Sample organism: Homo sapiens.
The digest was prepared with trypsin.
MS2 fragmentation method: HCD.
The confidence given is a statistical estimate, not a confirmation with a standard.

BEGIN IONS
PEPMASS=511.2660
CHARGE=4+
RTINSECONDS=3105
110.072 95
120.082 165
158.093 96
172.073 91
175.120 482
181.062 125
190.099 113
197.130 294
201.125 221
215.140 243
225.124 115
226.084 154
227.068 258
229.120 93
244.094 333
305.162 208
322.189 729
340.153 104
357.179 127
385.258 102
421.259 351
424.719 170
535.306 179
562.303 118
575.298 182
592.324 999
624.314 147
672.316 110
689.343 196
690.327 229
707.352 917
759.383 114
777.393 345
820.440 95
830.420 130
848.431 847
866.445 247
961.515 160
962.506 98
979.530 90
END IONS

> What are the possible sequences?
- ELSLHTNALQDLDGNVFR (prob. 99%)

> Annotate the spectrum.
Imm-H at 110.07; Imm-F at 120.08; y1-17 at 158.09; int(GN) at 172.07; y1 at 175.12; int(LS) at 201.13; a2 at 215.14; b2-18 at 225.12; int(DL) at 229.12; int(QD) at 244.09; y2-17 at 305.16; y2 at 322.19; int(LQD) at 357.18; y3 at 421.26; b8-18(2+) at 424.72; y4 at 535.31; b5-18 at 562.30; y5-17 at 575.30; y5 at 592.32; y6-18 at 689.34; y6-17 at 690.33; y6 at 707.35; b7-18 at 777.39; y7 at 820.44; b8-18 at 848.43; b8 at 866.45; b9-18 at 961.52; b9-17 at 962.51; b9 at 979.53